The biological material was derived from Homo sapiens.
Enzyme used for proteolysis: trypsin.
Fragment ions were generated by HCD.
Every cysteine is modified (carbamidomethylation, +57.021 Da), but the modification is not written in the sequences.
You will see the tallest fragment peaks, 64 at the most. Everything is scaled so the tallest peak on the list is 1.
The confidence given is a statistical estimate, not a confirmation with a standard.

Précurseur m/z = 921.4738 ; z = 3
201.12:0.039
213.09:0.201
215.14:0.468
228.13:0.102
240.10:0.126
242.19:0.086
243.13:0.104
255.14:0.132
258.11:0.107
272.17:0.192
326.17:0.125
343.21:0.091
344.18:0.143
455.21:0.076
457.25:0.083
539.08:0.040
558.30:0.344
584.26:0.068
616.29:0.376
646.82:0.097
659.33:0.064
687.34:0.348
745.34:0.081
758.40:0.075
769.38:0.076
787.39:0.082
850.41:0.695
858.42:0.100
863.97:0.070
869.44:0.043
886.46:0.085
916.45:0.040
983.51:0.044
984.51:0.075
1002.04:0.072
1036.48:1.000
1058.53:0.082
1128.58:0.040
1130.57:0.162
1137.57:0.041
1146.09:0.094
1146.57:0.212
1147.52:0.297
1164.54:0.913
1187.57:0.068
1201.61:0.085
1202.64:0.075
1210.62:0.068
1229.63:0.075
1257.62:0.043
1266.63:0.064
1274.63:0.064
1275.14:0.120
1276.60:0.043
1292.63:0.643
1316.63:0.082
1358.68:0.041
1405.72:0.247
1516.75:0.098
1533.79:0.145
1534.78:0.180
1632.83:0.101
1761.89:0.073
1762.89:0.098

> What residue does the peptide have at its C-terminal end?
Arginine (R).

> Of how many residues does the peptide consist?
Number of residues: 23.

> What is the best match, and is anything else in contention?
TLEQSNSKLEVQIKQWYETNAPR
Assignment confidence: secure
Other contenders: -

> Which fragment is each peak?
y2 at 272.17, y3 at 343.21, y4 at 457.25, y5 at 558.30, y6 at 687.34, y7 at 850.41, y8 at 1036.48, y9 at 1164.54, y10 at 1292.63, y10 2+ at 646.82, y11 at 1405.72, y12 at 1533.79, y13 at 1632.83, y14 at 1761.89, y16 2+ at 1002.04, y19 2+ at 1146.09, y21 2+ at 1274.63, b2 at 215.14, b3 at 344.18, b10 at 1130.57, b11 at 1229.63, b15 2+ at 863.97, b20 2+ at 1210.62, y2-NH3 at 255.14, y9-NH3 at 1147.52, y12-NH3 at 1516.75, y12-H2O 2+ at 758.40, y19-NH3 2+ at 1137.57, b3-H2O at 326.17, b4-NH3 at 455.21, b9-H2O at 983.51, b9-NH3 at 984.51, b20-H2O 2+ at 1201.61, internal VQ at 228.13, internal EQ-H2O at 240.10, internal KL at 242.19, internal LE at 243.13, internal EQ at 258.11, y21 2+ isotope at 1275.14, y14 isotope at 1762.89

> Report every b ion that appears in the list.
b2, b3, b10, b11, b15 and b20.